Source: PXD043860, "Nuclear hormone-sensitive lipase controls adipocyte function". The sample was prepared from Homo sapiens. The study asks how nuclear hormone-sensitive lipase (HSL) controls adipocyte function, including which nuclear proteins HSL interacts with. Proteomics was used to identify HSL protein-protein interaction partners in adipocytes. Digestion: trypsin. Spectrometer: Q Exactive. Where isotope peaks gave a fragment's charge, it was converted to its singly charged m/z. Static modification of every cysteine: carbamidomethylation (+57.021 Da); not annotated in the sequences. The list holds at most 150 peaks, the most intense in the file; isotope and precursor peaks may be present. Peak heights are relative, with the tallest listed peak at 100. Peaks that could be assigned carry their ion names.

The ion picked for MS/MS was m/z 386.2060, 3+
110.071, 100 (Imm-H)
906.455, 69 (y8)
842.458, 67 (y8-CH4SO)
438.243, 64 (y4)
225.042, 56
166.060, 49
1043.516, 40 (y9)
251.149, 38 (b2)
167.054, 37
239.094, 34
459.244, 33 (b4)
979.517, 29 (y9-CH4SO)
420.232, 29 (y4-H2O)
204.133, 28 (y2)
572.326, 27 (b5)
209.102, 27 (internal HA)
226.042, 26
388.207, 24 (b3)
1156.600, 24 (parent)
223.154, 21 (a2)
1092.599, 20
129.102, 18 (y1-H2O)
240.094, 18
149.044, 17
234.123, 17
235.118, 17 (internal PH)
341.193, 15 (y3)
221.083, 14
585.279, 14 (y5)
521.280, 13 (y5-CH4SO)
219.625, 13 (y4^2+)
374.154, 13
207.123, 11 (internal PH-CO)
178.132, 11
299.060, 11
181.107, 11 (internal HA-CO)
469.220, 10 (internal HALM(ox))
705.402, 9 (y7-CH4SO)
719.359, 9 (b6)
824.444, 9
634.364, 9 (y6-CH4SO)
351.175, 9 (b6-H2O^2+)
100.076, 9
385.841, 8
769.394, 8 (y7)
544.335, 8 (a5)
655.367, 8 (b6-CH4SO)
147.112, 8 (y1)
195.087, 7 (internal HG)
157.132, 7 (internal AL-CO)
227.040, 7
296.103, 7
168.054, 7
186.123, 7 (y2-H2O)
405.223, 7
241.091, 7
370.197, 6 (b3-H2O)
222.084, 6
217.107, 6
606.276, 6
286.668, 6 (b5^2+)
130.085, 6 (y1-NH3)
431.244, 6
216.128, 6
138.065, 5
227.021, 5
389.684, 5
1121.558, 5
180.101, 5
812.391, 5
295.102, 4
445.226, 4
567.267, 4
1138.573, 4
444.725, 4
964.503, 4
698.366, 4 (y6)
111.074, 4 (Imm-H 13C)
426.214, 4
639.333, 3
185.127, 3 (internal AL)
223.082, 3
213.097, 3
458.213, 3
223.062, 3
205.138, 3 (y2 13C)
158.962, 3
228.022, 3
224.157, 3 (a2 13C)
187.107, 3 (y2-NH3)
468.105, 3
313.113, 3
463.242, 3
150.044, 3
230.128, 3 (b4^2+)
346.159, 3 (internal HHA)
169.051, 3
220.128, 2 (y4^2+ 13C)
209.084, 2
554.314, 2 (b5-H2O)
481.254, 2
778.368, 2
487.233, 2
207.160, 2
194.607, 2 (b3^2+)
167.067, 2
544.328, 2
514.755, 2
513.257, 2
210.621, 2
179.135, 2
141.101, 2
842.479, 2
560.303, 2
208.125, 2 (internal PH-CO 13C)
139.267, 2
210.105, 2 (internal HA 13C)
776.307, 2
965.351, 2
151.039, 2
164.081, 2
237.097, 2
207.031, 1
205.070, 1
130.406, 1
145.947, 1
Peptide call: LHHALM(ox)PHGK - confident
Calculated mass: 1155.5971 Da
Cleavages seen: 9 of 9
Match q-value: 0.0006
Taxon: Homo sapiens